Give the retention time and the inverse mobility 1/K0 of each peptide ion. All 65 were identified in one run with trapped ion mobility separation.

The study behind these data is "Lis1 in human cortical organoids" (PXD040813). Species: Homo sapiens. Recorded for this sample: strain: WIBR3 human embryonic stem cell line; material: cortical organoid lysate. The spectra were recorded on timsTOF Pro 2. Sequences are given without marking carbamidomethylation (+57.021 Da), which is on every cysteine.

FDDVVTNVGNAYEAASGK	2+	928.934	53.9	1.075
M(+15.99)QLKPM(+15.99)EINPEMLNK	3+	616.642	39.8	0.860
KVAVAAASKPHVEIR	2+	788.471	19.2	1.031
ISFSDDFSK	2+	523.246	41.2	0.801
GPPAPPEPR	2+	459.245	15.1	0.777
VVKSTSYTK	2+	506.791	3.5	0.827
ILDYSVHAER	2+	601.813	24.5	0.920
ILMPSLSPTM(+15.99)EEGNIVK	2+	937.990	60.0	1.085
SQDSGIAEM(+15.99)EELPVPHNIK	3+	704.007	45.4	0.873
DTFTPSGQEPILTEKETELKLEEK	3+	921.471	53.4	0.980
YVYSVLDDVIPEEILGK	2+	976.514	90.0	1.129
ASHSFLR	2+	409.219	7.8	0.755
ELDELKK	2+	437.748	9.1	0.750
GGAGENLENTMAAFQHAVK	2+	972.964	56.6	1.135
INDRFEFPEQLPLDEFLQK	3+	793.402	84.2	0.865
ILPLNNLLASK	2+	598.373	60.8	0.871
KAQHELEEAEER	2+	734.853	8.7	0.962
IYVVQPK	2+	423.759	21.1	0.763
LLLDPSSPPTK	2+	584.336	40.3	0.870
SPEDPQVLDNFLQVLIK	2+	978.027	100.4	1.131
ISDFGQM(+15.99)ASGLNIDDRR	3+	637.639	40.0	0.876
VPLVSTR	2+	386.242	19.3	0.738
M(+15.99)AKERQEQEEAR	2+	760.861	33.2	0.962
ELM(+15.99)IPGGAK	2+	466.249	27.5	0.757
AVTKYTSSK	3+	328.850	1.5	0.678
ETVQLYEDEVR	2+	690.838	38.5	0.939
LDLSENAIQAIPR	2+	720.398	57.4	0.959
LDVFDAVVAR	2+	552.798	55.2	0.872
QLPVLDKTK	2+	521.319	20.3	0.850
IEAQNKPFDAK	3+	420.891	11.9	0.725
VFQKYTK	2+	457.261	6.2	0.777
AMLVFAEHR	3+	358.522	31.1	0.691
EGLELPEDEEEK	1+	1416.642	38.2	1.545
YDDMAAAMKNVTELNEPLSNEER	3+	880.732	60.7	0.944
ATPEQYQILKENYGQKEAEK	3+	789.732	31.3	0.978
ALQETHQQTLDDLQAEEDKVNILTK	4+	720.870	55.4	0.911
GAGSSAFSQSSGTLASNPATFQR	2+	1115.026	44.6	1.143
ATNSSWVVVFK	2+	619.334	54.9	0.926
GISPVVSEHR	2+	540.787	13.2	0.857
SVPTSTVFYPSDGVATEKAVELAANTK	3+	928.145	61.0	0.976
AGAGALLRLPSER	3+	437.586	40.5	0.736
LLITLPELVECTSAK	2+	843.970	63.9	1.051
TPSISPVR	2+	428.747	19.5	0.757
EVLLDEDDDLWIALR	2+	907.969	85.1	1.070
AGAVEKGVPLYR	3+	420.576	23.2	0.722
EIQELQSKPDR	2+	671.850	12.4	0.924
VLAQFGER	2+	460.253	24.3	0.780
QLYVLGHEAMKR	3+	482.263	27.3	0.773
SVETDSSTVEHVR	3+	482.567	15.0	0.774
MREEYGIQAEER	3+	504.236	19.8	0.763
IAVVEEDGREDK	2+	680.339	14.3	0.932
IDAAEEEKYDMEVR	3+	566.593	33.1	0.820
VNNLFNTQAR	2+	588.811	27.6	0.868
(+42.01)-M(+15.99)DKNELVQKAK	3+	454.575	10.7	0.719
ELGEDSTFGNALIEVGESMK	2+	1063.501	77.2	1.130
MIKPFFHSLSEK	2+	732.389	42.5	0.987
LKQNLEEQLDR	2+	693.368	22.8	0.970
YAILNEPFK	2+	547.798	49.6	0.878
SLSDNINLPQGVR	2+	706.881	47.3	0.942
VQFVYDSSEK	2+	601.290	29.6	0.892
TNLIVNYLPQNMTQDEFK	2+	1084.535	70.4	1.164
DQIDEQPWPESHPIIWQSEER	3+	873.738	59.9	0.925
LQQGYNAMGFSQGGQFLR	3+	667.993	56.9	0.932
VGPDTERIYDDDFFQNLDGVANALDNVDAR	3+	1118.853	90.0	1.024
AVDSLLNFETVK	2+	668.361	59.7	0.919